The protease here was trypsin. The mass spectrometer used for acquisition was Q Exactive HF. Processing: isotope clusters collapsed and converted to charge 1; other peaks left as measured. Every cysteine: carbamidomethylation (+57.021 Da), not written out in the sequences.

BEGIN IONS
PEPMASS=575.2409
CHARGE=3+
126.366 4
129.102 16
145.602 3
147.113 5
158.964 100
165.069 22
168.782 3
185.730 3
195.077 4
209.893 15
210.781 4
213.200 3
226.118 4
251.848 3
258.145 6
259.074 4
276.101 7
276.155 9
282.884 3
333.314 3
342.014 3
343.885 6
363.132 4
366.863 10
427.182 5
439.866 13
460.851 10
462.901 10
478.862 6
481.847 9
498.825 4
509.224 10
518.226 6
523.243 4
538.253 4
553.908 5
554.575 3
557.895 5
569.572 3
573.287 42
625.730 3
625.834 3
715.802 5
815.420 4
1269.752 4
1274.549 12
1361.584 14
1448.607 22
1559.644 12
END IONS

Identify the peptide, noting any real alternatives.
M[+15.9949]QSSGGDDDNKPAEEK, confident

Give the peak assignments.
  573.287 y5
  1448.607 y14
  129.102 y1-H2O
  1361.584 y13
  1559.644 y15-NH3
  1274.549 y12
  276.155 y2
  276.101 b2
  258.145 y2-H2O
  147.113 y1
  715.802 y14-H2O(2+)
  427.182 int. PAEE
  553.908 prec-CH4SO(3+)
  259.074 b2-NH3
  523.243 y9(2+)
  815.420 y7
  363.132 b3

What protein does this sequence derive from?
Monovalent cation/proton antiporter-2 family protein (NVIE_020730, A0A060HLG2), residues 408 to 423.